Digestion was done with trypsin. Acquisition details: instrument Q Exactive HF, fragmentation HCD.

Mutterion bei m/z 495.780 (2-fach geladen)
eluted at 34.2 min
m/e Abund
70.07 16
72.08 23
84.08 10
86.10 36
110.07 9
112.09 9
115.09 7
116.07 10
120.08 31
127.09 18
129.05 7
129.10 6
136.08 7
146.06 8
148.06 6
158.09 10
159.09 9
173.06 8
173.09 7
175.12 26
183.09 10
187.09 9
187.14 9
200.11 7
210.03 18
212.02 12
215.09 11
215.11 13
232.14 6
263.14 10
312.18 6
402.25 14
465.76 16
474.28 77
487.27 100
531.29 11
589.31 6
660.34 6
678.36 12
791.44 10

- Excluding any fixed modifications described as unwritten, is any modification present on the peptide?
  Yes, this peptide carries carbamylation on the N-terminus.

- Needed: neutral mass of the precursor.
  Neutral mass: 989.545 Da; formula: (m/z − 1.00728) × 2.

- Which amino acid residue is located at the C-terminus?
  Arginine [R].

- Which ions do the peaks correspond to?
  immonium V = 72.08, immonium L/I = 86.10, immonium R-NH3 = 112.09, immonium F = 120.08, y1-NH3 = 158.09, y1 = 175.12, b1 = 200.11, y2-NH3 = 215.11, y2 = 232.14, y4 = 402.25, p-NH3 2+ = 487.27, y5 = 531.29, b4 = 589.31, y6 = 678.36, y7 = 791.44

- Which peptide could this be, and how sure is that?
  * (carb)-RLFEAVGR [probable]

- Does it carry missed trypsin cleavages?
  missed=1; after R1.

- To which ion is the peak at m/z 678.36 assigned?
  That's y6 at m/z 678.36, in other words the last 6 residues (FEAVGR), charge 1+.

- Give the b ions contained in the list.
  b1 and b4.